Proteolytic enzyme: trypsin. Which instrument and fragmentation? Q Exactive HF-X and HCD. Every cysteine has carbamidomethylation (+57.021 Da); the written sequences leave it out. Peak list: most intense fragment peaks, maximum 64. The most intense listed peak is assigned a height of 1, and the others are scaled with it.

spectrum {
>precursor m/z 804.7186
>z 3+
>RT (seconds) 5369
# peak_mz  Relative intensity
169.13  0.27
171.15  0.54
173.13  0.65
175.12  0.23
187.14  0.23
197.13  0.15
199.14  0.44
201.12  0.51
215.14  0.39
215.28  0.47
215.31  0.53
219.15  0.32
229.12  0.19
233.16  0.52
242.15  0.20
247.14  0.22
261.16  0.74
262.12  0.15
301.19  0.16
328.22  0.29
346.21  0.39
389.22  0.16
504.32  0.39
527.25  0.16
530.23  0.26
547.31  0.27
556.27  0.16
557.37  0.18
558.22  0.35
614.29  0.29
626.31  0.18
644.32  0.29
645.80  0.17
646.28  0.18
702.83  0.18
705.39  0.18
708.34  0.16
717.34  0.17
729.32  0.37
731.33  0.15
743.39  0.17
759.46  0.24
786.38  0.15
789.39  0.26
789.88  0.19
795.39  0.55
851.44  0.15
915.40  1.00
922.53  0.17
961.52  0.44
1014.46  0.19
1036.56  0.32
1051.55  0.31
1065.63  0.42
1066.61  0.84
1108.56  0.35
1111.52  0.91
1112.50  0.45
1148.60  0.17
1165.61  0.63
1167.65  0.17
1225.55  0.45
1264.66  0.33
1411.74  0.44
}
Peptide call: TVESQVVEDTVNPVWDEFYR
Confidence: confident, 99%
Calculated mass: 2411.1281 Da
Backbone bonds with an ion: 9 of 19
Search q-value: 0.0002
Neutral mass: 2411.134 Da
Matched peaks: 173.13 a2 | 175.12 y1 | 201.12 b2 | 527.25 b5-18 | 556.27 y8(2+) | 614.29 y4 | 626.31 b6-18 | 644.32 b6 | 729.32 y5 | 743.39 b7 | 915.40 y6 | 1014.46 y7 | 1111.52 y8